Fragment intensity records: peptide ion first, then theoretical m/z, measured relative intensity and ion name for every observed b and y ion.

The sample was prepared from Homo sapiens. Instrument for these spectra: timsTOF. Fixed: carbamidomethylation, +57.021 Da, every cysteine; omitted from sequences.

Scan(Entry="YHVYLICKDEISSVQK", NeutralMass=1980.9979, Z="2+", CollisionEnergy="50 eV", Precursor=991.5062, m_z=np.array([301.130,374.240,400.198,461.272,548.304,563.261,661.388,676.345,789.429,790.430,1193.583,1434.709]), relInt=np.array([58,30,50,13,42,59,37,40,100,25,44,22]), assignment=["b2","y3","b3","y4","y5","b4","y6","b5","b6","y7","y10","b11"])

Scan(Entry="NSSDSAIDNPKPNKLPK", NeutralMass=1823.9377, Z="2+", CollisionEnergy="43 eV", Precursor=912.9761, m_z=np.array([244.166,562.210,599.388,675.294,696.440,790.321,824.535,921.588,1001.417,1035.631,1581.787]), relInt=np.array([84,46,32,55,100,79,75,52,30,68,50]), assignment=["y2","b6","y5","b7","y6","b8","y7","y8","b10","y9","b15"])

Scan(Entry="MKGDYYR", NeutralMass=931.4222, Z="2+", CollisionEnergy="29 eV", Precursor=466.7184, m_z=np.array([317.164,338.182,501.246,616.273,673.294,801.389]), relInt=np.array([17,19,27,14,100,27]), assignment=["b3","y2","y3","y4","y5","y6"])

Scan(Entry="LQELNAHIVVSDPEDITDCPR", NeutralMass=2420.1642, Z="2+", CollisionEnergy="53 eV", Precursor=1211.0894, m_z=np.array([371.193,547.229,761.361,806.416,1018.568,1102.483]), relInt=np.array([100,27,80,91,54,32]), assignment=["b3","y4","y6","b7","b9","y9"])

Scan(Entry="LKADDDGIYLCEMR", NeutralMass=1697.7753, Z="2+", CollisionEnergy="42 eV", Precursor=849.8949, m_z=np.array([428.250,543.277,595.233,658.304,708.317,715.326,828.410,871.380,984.464,991.473,1041.486,1156.513,1457.604]), relInt=np.array([63,100,26,28,57,37,59,41,35,23,58,83,14]), assignment=["b4","b5","y4","b6","y5","b7","b8","y6","y7","b9","y8","y9","y12"])

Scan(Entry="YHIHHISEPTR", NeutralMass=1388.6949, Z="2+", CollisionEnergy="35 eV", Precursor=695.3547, m_z=np.array([301.130,414.214,589.294,688.331,839.437,976.496]), relInt=np.array([69,68,57,100,77,29]), assignment=["b2","b3","y5","b5","y7","y8"])

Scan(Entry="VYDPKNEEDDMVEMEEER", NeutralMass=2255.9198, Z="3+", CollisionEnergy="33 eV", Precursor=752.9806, m_z=np.array([304.162,378.166,433.204,461.203,526.723,545.738,562.247,603.251,668.772,693.287,718.306,782.827,822.330,846.399,921.398,940.388,975.442,997.901,1052.439,1090.469,1205.496]), relInt=np.array([100,26,30,71,34,64,77,46,70,52,57,6,76,23,37,50,48,21,82,49,20]), assignment=["y2","b3","y3","y7^2","y8^2","b9^2","y4","b10^2","b11^2","y5","b12^2","b13^2","y6","b7","y7","y15^2","b8","y16^2","y8","b9","b10"])

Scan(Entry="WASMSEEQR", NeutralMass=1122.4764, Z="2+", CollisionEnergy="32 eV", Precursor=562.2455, m_z=np.array([258.124,303.178,345.156,432.220,561.263,648.295,692.271,779.335,866.367,937.404]), relInt=np.array([100,41,21,58,68,96,89,79,90,81]), assignment=["b2","y2","b3","y3","y4","y5","b6","y6","y7","y8"])

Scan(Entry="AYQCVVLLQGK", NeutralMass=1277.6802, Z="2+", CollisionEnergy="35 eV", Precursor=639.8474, m_z=np.array([235.108,332.193,363.166,445.277,523.197,558.361,622.265,657.429,756.498,834.418,916.528,947.502,1044.587,1207.650]), relInt=np.array([30,44,44,42,13,100,24,65,40,22,67,4,37,10]), assignment=["b2","y3","b3","y4","b4","y5","b5","y6","y7","b7","y8","b8","y9","y10"])

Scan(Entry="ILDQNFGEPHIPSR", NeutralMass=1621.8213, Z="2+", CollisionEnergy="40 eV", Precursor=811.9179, m_z=np.array([359.204,706.399,731.372,835.442,892.464,1039.532,1151.548,1153.575,1264.632,1509.745]), relInt=np.array([65,89,93,62,97,68,39,100,50,26]), assignment=["y3","y6","b6","y7","y8","y9","b10","y10","b11","y13"])

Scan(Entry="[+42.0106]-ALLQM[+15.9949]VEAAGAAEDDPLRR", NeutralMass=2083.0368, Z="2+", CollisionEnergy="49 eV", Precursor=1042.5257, m_z=np.array([771.411,900.453,914.465,1042.524,1042.528,1099.549]), relInt=np.array([81,82,54,65,100,24]), assignment=["y6","y7","b8","b10","y9","y10"])